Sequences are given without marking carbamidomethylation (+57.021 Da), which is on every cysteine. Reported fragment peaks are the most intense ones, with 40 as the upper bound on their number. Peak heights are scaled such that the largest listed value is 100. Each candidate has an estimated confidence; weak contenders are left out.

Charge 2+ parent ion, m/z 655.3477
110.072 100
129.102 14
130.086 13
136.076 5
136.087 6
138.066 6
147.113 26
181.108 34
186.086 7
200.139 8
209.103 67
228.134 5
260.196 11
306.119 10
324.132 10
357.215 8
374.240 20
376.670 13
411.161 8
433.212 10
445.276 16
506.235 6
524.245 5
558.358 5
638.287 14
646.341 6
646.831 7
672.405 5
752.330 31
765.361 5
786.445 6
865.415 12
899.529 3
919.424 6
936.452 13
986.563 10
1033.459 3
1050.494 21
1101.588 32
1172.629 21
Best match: HADSLNNLANIK, probability 0.99
Chemical formula: C55H92N18O19; Calculated mass: 1308.6786 Da; Mass error: +1.7 ppm; Bonds covered: 11 of 11; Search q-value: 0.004; Neutral mass: 1308.681 Da; Residues whose order the peaks leave open: none
Assignments:
110.072 100 immonium H
129.102 14 y1-18
130.086 13 y1-17
136.076 5 none
136.087 6 none
138.066 6 none
147.113 26 y1
181.108 34 a2
186.086 7 internal AN
200.139 8 internal LN-28
209.103 67 b2
228.134 5 internal LN
260.196 11 y2
306.119 10 b3-18
324.132 10 b3
357.215 8 y3-17
374.240 20 y3
376.670 13 b7^2+
411.161 8 b4
433.212 10 b8^2+
445.276 16 y4
506.235 6 b5-18
524.245 5 b5
558.358 5 y5
638.287 14 b6
646.341 6 precursor-18^2+
646.831 7 precursor-17^2+
672.405 5 y6
752.330 31 b7
765.361 5 none
786.445 6 y7
865.415 12 b8
899.529 3 y8
919.424 6 b9-17
936.452 13 b9
986.563 10 y9
1033.459 3 b10-17
1050.494 21 b10
1101.588 32 y10
1172.629 21 y11

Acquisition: Enzyme: trypsin. What were the spectra measured on? Q Exactive.